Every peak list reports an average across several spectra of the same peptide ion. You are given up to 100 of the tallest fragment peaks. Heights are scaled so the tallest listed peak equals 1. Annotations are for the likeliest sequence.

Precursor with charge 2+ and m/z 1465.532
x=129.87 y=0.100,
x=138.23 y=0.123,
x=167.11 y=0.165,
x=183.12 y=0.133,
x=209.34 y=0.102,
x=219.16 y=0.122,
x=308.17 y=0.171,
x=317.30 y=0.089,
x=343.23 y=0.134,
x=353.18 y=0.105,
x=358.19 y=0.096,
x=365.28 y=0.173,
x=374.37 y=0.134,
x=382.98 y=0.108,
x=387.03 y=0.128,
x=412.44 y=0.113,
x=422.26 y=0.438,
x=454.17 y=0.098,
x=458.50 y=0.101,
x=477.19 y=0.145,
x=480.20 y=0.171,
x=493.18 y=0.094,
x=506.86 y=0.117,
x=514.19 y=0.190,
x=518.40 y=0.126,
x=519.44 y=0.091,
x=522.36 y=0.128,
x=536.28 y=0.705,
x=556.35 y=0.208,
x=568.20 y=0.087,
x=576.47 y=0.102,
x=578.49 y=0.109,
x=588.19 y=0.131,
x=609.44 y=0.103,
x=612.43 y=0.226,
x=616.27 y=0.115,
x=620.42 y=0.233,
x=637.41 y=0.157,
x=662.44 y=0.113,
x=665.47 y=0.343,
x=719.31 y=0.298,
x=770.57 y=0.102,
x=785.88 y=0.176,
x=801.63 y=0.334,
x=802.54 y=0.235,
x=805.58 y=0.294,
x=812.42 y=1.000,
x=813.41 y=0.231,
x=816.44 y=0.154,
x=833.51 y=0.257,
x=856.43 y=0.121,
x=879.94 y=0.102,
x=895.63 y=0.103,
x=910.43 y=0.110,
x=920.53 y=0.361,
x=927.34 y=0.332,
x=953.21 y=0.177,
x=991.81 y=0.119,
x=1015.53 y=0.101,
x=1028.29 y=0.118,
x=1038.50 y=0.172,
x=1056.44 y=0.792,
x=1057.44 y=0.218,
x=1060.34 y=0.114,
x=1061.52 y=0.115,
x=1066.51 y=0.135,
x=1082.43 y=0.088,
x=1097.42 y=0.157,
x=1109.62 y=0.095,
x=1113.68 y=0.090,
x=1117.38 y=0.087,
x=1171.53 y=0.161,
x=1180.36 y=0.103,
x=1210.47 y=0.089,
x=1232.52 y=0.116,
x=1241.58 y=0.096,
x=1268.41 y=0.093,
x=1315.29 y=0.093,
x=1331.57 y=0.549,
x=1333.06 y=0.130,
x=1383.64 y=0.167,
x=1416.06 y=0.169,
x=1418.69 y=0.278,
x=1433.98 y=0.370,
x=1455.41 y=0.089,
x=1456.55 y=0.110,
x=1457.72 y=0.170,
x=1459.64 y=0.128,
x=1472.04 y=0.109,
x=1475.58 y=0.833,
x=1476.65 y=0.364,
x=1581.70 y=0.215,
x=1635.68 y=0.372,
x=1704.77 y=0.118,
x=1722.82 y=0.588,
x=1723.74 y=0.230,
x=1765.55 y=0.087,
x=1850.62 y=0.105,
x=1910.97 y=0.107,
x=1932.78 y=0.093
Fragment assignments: 422.26 y3; 536.28 y4; 665.47 y5; 812.42 y6; 927.34 y7; 1056.44 y8; 1171.53 y9; 1331.57 y10; 1418.69 y11; 1475.58 y12; 1635.68 y13; 1722.82 y14; 1850.62 y15; 1416.06 y24(2+); 620.42 b6; 719.31 b7; 833.51 b8; 920.53 b9; 317.30 y2-18; 910.43 y7-17; 1038.50 y8-18; 816.44 b8-17; 1581.70 b15-18; 1456.55 precursor-18(2+); 813.41 y6 iso1; 1057.44 y8 iso1; 1476.65 y12 iso1; 1723.74 y14 iso1
Putative peptide: VGVGC[Carbamidomethyl]M[Oxidation]VNSC[Carbamidomethyl]QSC[Carbamidomethyl]GSC[Carbamidomethyl]DEDFENSC[Carbamidomethyl]R
Confidence in the match: 0.99
Elemental formula: C109H172N36O47S6
Share of listed intensity explained: 50%

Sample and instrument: The specimen is from Zea mays. These are HCD spectra. Fragment masses are of low resolution, good to about 0.5 m/z.